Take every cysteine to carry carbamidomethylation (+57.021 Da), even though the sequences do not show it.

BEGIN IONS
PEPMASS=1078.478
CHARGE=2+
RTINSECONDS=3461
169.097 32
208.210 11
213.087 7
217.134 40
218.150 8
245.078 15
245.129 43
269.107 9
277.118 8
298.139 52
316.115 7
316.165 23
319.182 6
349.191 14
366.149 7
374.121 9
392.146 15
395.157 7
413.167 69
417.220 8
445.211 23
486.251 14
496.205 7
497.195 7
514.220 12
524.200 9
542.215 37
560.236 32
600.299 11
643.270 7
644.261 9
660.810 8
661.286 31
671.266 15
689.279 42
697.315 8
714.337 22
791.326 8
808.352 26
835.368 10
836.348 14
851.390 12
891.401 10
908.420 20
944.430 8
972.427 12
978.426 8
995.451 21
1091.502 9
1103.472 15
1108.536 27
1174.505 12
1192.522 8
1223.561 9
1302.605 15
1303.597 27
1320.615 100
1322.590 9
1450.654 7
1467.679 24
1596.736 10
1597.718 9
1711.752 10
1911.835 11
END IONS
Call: FPAEDEFPDLSGHNNHMAK
ID confidence: confident, 99%
Monoisotopic mass: 2154.9429 Da
Intensity explained: 81%
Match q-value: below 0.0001
Protein: Creatine kinase B-type (CKB, A0ABI7XBY7)
Protein's organism: Felis catus
Order not fixed by the main ion series: F1-P2, A18-K19
Interpreted peaks:
- 1320.62: y12
- 413.17: int. PAED
- 298.14: int. PAE
- 245.13: b2
- 689.28: b6
- 217.13: a2
- 169.10: int. PA
- 560.24: b5
- 661.29: a6
- 1108.54: y10
- 1303.60: y12-NH3
- 808.35: a7
- 1467.68: y13
- 445.21: b4
- 316.17: b3
- 714.34: y6
- 995.45: y9
- 908.42: y8
- 392.15: int. DEF
- 245.08: int. ED
- 671.27: b6-H2O
- 1302.61: y12-H2O
- 486.25: y4
- 349.19: y3
- 836.35: b7
- 851.39: y7
- 600.30: y5
- 1911.84: y17
- 1711.75: y15
- 1596.74: y14
- 1091.50: y10-NH3
- 1223.56: y11
- 374.12: int. EDE
- 269.11: int. HM
- 697.32: y6-NH3
- 277.12: int. EF
- 978.43: y9-NH3
- 660.81: y12++
- 218.15: y2
- 316.12: int. AED
- 1450.65: y13-NH3
- 213.09: int. PD
- 497.20: int. NNHM

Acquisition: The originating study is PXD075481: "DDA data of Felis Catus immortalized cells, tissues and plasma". Species: Felis catus. Experimental condition: material: brain tissue; health: healthy. Protein digestion was performed with trypsin. Mass spectrometer Q Exactive HF, fragmentation HCD.